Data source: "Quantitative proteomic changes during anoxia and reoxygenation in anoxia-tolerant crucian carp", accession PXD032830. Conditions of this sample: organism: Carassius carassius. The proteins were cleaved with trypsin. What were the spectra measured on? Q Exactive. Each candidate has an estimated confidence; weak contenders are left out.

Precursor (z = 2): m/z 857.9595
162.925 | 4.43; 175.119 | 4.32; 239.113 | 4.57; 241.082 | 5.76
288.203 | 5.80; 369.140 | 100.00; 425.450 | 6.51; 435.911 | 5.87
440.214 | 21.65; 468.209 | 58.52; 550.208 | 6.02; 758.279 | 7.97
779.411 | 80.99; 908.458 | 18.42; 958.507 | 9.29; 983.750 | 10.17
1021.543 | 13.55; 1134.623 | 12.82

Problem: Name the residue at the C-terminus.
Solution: Arginine, symbol R.

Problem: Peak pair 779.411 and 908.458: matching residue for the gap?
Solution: They sit 129.047 apart, and that matches glutamate (E) (residue mass 129.043).

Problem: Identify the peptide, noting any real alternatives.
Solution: {"(-17.03)-QEQVLLLEPQHELR": "99%"}

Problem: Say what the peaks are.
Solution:
b3 369.14
y6 779.41
b4 468.21
a4 440.21
y7 908.46
y8 1021.54
y9 1134.62
y2 288.20
b2 241.08
y1 175.12

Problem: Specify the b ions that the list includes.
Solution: b2, b3 and b4.

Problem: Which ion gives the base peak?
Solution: Ion: b3. m/z: 369.140. Corresponds to the first 3 residues (QEQ), charge 1+.

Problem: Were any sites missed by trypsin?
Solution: None present.

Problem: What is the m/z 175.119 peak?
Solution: Ion y1 is the peak at m/z 175.119: the last residue (R), charge 1+.